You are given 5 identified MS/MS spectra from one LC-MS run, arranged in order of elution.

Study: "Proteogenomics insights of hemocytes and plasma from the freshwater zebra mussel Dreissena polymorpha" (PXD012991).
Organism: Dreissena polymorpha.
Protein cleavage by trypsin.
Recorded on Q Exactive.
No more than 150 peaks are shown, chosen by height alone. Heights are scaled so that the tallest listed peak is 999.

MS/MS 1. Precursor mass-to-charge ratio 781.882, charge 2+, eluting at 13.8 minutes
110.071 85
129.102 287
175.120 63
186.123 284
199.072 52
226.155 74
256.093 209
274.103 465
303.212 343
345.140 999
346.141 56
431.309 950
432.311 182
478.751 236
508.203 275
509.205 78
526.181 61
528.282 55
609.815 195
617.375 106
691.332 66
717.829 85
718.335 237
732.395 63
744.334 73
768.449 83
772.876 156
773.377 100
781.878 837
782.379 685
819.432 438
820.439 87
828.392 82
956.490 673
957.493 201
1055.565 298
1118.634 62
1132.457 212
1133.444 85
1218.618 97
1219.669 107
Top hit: [+42.0106]-SSGAYVHSDADKRK [almost certain]
What each peak is: 303.212 = y2, 431.309 = y3, 617.375 = y5, 732.395 = y6, 819.432 = y7, 956.490 = y8, 478.751 = y8^2, 1055.565 = y9, 528.282 = y9^2, 1218.618 = y10, 609.815 = y10^2, 274.103 = b3, 345.140 = b4, 508.203 = b5, 744.334 = b7, 1132.457 = b11, 129.102 = y1-H2O, 199.072 = b2-H2O, 256.093 = b3-H2O, 772.876 = p-H2O^2, 781.878 = p^2, 110.071 = immonium H, 346.141 = b4 13C, 432.311 = y3 13C, 509.205 = b5 13C, 773.377 = p-H2O^2 13C, 782.379 = p^2 13C, 820.439 = y7 13C, 957.493 = y8 13C

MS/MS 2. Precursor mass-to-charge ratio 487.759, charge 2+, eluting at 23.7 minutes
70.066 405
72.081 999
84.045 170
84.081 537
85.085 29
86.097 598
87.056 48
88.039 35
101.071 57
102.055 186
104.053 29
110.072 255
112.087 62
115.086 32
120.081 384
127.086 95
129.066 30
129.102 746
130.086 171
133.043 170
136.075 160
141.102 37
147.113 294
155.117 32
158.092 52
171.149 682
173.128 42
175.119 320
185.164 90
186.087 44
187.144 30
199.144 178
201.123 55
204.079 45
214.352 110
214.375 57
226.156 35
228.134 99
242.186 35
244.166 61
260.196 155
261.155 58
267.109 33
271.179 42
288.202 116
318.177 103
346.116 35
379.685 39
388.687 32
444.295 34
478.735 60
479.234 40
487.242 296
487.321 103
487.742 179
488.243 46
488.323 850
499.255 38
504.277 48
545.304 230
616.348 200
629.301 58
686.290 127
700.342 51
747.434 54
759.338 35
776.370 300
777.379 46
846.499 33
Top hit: VVC[+57.0215]AGGLGNK [almost certain]
What each peak is: 147.113 = y1, 261.155 = y2, 318.177 = y3, 545.304 = y6, 776.370 = y8, 388.687 = y8^2, 199.144 = b2, 129.102 = y1-H2O, 130.086 = y1-NH3, 759.338 = y8-NH3, 171.149 = a2, 101.071 = int(AG-CO), 129.066 = int(AG), 186.087 = int(AGG), 228.134 = int(GGL), 346.116 = int(C[+57.0215]AGG), 72.081 = immonium V, 84.081 = immonium K-NH3, 86.097 = immonium L/I, 87.056 = immonium N, 133.043 = immonium C(cam), 85.085 = immonium K-NH3 13C, 777.379 = y8 13C

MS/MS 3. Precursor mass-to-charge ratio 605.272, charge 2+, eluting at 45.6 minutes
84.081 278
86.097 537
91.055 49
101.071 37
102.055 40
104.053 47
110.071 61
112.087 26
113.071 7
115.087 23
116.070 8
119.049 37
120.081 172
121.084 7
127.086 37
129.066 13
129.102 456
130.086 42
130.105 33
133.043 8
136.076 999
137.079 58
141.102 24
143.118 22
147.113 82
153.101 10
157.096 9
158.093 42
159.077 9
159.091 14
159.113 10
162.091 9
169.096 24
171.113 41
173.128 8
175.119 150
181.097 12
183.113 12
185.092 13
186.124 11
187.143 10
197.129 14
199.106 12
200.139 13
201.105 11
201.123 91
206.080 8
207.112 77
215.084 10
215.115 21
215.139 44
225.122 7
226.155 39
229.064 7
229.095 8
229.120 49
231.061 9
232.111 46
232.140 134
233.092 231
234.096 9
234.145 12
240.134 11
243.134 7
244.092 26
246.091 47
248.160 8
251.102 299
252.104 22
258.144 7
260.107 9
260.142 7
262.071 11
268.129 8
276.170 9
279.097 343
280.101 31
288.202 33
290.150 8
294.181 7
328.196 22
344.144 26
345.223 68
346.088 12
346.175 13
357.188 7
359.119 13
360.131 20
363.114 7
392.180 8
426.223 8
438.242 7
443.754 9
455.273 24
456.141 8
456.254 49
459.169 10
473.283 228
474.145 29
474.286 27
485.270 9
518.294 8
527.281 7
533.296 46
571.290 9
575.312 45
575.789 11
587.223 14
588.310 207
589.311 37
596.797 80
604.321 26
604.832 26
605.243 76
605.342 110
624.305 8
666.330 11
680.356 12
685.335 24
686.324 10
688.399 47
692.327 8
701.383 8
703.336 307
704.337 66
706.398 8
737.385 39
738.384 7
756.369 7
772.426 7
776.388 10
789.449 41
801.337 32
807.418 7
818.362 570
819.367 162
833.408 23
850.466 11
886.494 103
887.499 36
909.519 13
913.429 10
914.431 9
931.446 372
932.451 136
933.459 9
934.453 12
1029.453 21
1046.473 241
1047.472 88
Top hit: YDIDDDQLGR [almost certain]
What each peak is: 175.119 = y1, 232.140 = y2, 345.223 = y3, 473.283 = y4, 588.310 = y5, 703.336 = y6, 818.362 = y7, 931.446 = y8, 1046.473 = y9, 279.097 = b2, 392.180 = b3, 158.093 = y1-NH3, 215.115 = y2-NH3, 328.196 = y3-NH3, 455.273 = y4-H2O, 456.254 = y4-NH3, 801.337 = y7-NH3, 913.429 = y8-H2O, 1029.453 = y9-NH3, 251.102 = a2, 143.118 = int(LG-CO), 171.113 = int(LG), 201.123 = int(DI-CO), 229.120 = int(DI), 231.061 = int(DD), 244.092 = int(DQ), 344.144 = int(DID), 346.088 = int(DDD), 359.119 = int(DDQ), 459.169 = int(DIDD), 474.145 = int(DDDQ), 86.097 = immonium L/I, 101.071 = immonium Q, 112.087 = immonium R-NH3, 136.076 = immonium Y, 137.079 = immonium Y 13C, 252.104 = a2 13C, 280.101 = b2 13C, 474.286 = y4 13C, 589.311 = y5 13C, 704.337 = y6 13C, 819.367 = y7 13C, 914.431 = y8-H2O 13C, 932.451 = y8 13C, 933.459 = y8 13C2, 1047.472 = y9 13C

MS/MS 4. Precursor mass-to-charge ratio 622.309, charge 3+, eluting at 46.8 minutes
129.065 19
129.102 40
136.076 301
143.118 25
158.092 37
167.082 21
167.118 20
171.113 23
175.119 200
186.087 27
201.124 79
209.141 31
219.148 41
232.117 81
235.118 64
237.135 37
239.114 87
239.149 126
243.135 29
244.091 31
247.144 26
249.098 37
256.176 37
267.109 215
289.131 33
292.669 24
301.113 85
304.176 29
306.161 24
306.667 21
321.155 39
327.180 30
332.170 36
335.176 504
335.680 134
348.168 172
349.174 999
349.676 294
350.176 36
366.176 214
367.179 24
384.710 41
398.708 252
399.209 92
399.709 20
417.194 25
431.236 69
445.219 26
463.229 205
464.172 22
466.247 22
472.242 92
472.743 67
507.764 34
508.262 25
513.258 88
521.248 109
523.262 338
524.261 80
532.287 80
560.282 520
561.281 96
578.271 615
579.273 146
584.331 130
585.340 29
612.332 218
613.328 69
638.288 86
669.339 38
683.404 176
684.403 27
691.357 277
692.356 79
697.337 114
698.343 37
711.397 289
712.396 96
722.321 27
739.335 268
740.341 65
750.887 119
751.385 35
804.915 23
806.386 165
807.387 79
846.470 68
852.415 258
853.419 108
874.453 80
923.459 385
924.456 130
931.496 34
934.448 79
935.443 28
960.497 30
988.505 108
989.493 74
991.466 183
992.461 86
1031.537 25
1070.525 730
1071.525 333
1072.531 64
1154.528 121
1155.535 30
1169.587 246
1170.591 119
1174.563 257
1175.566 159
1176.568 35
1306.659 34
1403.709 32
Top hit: VRPC[+57.0215]VVYGGADIGSQMR [almost certain]
What each peak is: 175.119 = y1, 306.161 = y2, 521.248 = y4, 578.271 = y5, 691.357 = y6, 806.386 = y7, 934.448 = y9, 991.466 = y10, 1154.528 = y11, 256.176 = b2, 513.258 = b4, 612.332 = b5, 306.667 = b5^2, 711.397 = b6, 874.453 = b7, 931.496 = b8, 466.247 = b8^2, 988.505 = b9, 1174.563 = b11, 158.092 = y1-NH3, 289.131 = y2-NH3, 417.194 = y3-NH3, 239.149 = b2-NH3, 584.331 = a5, 683.404 = a6, 846.470 = a7, 186.087 = int(GGA), 244.091 = int(GAD), 301.113 = int(GGAD), 136.076 = immonium Y, 579.273 = y5 13C, 585.340 = a5 13C, 684.403 = a6 13C, 692.356 = y6 13C, 712.396 = b6 13C, 807.387 = y7 13C, 935.443 = y9 13C, 992.461 = y10 13C, 1155.535 = y11 13C, 1175.566 = b11 13C, 1176.568 = b11 13C2
Probable co-eluting peptide: HEVPPHVFAITDNAYR, 3+, precursor 622.65. Ions: 267.109 = b2, 366.176 = b3, 463.229 = b4, 523.262 = y4, 560.282 = b5, 638.288 = y5, 739.335 = y6, 923.459 = y8, 1070.525 = y9, 1306.659 = y11, 1403.709 = y12

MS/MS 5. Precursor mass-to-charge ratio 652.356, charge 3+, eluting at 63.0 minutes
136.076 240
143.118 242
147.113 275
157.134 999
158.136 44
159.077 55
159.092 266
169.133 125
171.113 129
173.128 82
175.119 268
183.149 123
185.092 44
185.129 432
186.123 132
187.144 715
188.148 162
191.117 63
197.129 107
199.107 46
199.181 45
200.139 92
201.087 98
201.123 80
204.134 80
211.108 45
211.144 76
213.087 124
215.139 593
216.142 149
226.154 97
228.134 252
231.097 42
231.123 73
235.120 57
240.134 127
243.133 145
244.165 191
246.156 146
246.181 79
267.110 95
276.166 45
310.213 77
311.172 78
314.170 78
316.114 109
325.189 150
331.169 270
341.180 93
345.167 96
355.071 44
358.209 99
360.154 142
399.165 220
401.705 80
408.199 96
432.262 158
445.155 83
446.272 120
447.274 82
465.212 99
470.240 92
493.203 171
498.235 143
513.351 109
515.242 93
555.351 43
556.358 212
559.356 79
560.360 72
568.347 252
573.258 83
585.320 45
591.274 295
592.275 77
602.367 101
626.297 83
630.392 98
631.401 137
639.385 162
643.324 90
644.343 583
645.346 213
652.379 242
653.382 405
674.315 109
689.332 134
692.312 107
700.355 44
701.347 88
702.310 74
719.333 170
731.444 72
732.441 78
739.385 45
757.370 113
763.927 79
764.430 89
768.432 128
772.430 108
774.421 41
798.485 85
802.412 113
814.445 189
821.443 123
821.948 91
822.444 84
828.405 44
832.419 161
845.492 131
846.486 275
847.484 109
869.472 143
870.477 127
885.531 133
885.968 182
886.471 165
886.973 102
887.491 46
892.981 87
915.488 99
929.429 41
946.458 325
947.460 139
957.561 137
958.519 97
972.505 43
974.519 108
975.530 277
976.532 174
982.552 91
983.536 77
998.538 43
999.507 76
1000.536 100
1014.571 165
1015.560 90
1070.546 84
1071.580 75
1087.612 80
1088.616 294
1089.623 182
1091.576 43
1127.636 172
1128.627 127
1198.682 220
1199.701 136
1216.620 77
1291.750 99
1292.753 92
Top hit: ALEDAEKAIELKPDWVK [almost certain]
What each peak is: 147.113 = y1, 246.181 = y2, 432.262 = y3, 644.343 = y5, 772.430 = y6, 885.531 = y7, 1014.571 = y8, 1127.636 = y9, 1198.682 = y10, 763.927 = y13^2, 821.443 = y14^2, 885.968 = y15^2, 185.129 = b2, 314.170 = b3, 757.370 = b7, 828.405 = b8, 1070.546 = b10, 157.134 = a2, 316.114 = int(EDA), 341.180 = int(KPD), 399.165 = int(PDW), 445.155 = int(EDAE), 498.235 = int(PDWV), 159.092 = immonium W, 158.136 = a2 13C, 645.346 = y5 13C, 764.430 = y13^2 13C, 821.948 = y14^2 13C, 822.444 = y14^2 13C2, 886.471 = y15^2 13C, 886.973 = y15^2 13C2
Probable co-eluting peptide: VAPEEHPVLLTEAPLNPK, 3+, precursor 652.03. Ions: 171.113 = b2, 244.165 = y2, 358.209 = y3, 568.347 = y5, 639.385 = y6, 869.472 = y8, 982.552 = y9